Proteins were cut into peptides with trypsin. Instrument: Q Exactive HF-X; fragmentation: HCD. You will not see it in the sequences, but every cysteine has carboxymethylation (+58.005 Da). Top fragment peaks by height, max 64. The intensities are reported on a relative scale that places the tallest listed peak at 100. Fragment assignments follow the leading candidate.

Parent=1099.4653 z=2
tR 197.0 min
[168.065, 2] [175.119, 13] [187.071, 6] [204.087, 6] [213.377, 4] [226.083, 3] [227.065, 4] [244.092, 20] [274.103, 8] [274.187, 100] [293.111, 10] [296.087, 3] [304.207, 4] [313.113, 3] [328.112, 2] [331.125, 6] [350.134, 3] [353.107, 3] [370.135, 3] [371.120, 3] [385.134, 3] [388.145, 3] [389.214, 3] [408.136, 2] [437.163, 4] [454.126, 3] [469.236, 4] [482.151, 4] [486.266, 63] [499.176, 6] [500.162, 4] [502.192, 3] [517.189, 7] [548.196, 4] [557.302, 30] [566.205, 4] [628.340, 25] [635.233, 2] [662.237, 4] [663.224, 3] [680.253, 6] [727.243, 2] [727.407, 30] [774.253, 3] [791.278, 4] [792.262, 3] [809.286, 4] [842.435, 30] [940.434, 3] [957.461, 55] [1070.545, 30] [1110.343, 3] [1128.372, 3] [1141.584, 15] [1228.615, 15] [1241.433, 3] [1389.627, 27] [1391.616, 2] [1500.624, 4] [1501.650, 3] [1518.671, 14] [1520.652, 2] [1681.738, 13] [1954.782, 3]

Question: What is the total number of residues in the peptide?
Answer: 20 residues long.

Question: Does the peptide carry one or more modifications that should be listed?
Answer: Yes (deamidation on N12).

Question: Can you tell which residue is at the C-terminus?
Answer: R, that is, arginine.

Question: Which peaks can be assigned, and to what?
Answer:
175.119  y1
187.071  int. GE
226.083  b2-H2O
227.065  b2-NH3
244.092  b2
274.103  int. SGE
274.187  y2
293.111  int. EY
313.113  b3-H2O
331.125  b3
350.134  int. GEY
370.135  b4-H2O
371.120  b4-NH3
388.145  b4
389.214  y3
437.163  int. SGEY
454.126  int. YEC
469.236  y4-NH3
486.266  y4
499.176  b5-H2O
500.162  b5-NH3
517.189  b5
557.302  y5
628.340  y6
662.237  b6-H2O
663.224  b6-NH3
680.253  b6
727.407  y7
791.278  b7-H2O
792.262  b7-NH3
809.286  b7
842.435  y8
940.434  y9-NH3
957.461  y9
1070.545  y10
1128.372  b10
1141.584  y11
1228.615  y12
1389.627  y13
1501.650  y14-NH3
1518.671  y14
1681.738  y15

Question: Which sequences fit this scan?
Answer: DQSGEYECSALN[+0.9840]DVAAPDVR (confidence 0.99)

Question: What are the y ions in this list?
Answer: y1, y2, y3, y4, y5, y6, y7, y8, y9, y10, y11, y12, y13, y14 and y15.

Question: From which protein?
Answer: Opioid binding protein/cell adhesion molecule like (OPCML, A0A8I3VVR7, Callithrix jacchus), residues 192 to 211 (shared; other genes: 1).

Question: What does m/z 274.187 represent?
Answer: The peak at m/z 274.187 belongs to y2, i.e. the last 2 residues (VR), charge 1+.